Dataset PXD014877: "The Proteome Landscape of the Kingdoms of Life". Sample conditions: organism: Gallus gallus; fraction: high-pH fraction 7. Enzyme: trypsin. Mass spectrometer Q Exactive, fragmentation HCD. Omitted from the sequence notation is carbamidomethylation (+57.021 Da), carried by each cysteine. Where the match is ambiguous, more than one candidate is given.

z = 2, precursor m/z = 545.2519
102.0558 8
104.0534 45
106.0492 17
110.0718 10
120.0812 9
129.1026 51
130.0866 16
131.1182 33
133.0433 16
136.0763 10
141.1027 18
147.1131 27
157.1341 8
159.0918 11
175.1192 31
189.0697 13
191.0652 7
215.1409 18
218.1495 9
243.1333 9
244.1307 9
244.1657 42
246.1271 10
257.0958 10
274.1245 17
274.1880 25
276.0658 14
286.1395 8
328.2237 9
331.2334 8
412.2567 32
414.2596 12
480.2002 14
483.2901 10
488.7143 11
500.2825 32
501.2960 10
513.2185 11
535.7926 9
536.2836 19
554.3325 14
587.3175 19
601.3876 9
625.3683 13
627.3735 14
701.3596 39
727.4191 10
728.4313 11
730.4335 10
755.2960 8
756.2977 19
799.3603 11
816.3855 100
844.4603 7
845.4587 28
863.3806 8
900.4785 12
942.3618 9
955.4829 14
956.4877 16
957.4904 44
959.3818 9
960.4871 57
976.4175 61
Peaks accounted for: 102.0558 imm(E), 133.0433 imm(C(cam)), 175.1192 y1, 246.1271 a2, 274.1245 b2, 274.1880 y2, 480.2002 y8-NH3++, 488.7143 y8++, 500.2825 y4, 587.3175 y5, 701.3596 y6, 799.3603 y7-NH3, 816.3855 y7, 959.3818 y8-NH3, 976.4175 y8
Putative peptide: ICDNSPEVR (99%)
Molecular formula: C43H72N14O17S
Theoretical neutral mass: 1088.4921 Da
Mass error: -2.6 ppm
Share of listed intensity explained: 33%
Cleavages seen: 7 of 8
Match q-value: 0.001
Taxon: Gallus gallus
Observed mass: 1088.489 Da
Specificity: one end was not made by the enzyme